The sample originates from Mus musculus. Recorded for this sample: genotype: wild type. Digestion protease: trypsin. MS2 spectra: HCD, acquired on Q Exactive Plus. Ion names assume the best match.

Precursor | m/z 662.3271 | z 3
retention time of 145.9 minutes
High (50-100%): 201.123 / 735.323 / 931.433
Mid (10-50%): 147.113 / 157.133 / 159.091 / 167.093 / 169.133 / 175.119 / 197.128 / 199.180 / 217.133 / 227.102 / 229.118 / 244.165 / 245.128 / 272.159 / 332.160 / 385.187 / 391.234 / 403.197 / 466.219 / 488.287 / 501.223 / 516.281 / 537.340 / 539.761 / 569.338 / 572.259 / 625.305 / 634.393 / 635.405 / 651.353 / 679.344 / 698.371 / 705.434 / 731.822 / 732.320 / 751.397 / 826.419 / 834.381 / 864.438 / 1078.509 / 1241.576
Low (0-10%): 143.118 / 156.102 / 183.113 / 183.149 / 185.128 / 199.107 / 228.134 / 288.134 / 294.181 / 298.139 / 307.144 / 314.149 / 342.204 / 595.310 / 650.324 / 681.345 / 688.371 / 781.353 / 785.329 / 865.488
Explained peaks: {"147.113": "y1 +K", "307.144": "y2 +C(+57.02)", "501.223": "y3 +H(+57.02)", "572.259": "y4 +A", "735.323": "y5 +Y", "834.381": "y6 +V", "931.433": "y7 +P", "466.219": "y7++", "1078.509": "y8 +F", "539.761": "y8++", "1241.576": "y9 +Y", "229.118": "b2 +DI", "201.123": "a2", "272.159": "int. SAI", "314.149": "int. PFS-H2O", "332.160": "int. PFS", "403.197": "int. PFSA", "516.281": "int. PFSAI", "625.305": "int. PVYAH(+57.02)", "679.344": "int. PFSAIY"}
Shortlist: {"DIPFSAIYFPVYAH(+57.02)C(+57.02)K": "90%"}
Modifications: carbamidomethylation on H14 and carbamidomethylation on C15
Elemental formula: C95H133N21O24S
Calculated mass: 1983.9553 Da
Cleavages seen: 10 of 15
From protein: Electrogenic aspartate/glutamate antiporter SLC25A12, mitochondrial (Slc25a12, Q8BH59)
Taxon: Mus musculus
Residues the ladder does not order: D1-I2, P3-I7